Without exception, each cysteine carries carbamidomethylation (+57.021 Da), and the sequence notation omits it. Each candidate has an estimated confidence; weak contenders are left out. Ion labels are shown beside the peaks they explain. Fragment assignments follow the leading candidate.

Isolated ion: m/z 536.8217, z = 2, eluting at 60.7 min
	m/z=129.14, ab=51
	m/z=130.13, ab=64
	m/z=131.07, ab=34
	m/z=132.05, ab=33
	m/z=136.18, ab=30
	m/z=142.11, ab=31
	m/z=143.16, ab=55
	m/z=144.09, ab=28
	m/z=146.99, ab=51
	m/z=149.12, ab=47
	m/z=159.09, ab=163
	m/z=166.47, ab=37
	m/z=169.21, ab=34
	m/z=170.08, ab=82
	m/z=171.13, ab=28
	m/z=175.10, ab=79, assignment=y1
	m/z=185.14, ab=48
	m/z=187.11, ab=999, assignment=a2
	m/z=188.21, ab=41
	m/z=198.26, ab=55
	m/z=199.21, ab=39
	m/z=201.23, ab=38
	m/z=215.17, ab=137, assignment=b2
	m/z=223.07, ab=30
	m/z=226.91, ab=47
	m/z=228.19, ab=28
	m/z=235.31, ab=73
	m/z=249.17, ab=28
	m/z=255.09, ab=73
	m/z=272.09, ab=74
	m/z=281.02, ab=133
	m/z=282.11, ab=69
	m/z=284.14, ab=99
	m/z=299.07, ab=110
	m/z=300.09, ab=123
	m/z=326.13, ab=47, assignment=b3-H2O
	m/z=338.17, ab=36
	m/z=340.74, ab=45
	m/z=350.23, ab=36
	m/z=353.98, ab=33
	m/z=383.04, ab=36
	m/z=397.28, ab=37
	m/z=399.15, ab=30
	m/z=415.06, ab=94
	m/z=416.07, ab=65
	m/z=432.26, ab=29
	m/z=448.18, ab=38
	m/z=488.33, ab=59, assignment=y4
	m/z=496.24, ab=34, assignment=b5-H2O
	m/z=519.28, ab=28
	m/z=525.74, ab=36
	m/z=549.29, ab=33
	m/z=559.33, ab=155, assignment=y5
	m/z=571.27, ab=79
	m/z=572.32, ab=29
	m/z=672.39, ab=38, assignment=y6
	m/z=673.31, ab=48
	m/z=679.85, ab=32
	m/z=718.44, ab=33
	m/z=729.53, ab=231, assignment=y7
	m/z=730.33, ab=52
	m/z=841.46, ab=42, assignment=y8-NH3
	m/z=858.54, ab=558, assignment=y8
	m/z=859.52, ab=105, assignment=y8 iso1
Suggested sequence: TIEGLATIVR (high)
PTMs: none
Precursor mass error: +0.0 ppm
Explained intensity: 48%
Bonds covered: 6 of 9
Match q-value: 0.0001
Observed mass: 1071.629 Da
Stretches of unproven order: T1-I2, T7-V9

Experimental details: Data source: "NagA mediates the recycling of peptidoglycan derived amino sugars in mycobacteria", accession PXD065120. Source species: Mycolicibacterium smegmatis. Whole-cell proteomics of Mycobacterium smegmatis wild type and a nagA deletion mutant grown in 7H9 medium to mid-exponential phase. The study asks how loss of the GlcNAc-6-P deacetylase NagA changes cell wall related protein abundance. Sample conditions: material: whole cells; medium: Middlebrook 7H9; time: mid-exponential phase (OD600 0.8); genotype: wild type. Digestion enzyme: trypsin. Data were collected on Orbitrap Fusion. Fragment m/z values are accurate only to about 0.5.